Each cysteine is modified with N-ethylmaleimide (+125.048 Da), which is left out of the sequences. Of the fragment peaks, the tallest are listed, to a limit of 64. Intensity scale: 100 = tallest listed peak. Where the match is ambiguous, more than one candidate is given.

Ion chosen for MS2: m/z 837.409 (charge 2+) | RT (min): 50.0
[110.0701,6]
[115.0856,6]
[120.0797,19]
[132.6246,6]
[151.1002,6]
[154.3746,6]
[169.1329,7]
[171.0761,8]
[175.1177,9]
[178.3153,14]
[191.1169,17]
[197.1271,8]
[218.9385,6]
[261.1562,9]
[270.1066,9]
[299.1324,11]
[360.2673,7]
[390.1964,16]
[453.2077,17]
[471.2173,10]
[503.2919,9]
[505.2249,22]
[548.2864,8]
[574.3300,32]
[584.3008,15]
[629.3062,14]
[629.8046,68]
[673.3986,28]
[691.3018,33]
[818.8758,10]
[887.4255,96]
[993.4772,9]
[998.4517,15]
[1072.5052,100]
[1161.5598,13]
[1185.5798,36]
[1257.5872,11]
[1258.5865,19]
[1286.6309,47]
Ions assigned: 169.1329: internal PV-CO; 197.1271: internal PV; 261.1562: y3+; 299.1324: b4-H2O+; 390.1964: y4+; 471.2173: b6-H2O+; 505.2249: y5+; 584.3008: b7-H2O+; 691.3018: y6+; 887.4255: y8+; 998.4517: y9-NH3+; 1072.5052: y10+; 1185.5798: y11+; 1286.6309: y12+
Candidates, best first:
- AGSTATIGQPVWDEGGK | 99%
Theoretical neutral mass: 1672.8057 Da
Explained intensity: 54%
Backbone bonds with an ion: 8 of 16
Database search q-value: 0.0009
Observed mass: 1672.803 Da
Order not shown by the fragments: A1-A5, G8-Q9, P10-V11, G15-K17

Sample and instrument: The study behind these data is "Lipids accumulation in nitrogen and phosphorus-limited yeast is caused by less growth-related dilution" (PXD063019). The study's record names Yarrowia lipolytica and Rhodotorula toruloides. Recorded for this sample: strain: IFO0880; material: cells; method: label-free data-dependent acquisition, Orbitrap Fusion Lumos. The digesting enzyme was trypsin. Fragmentation was carried out by HCD.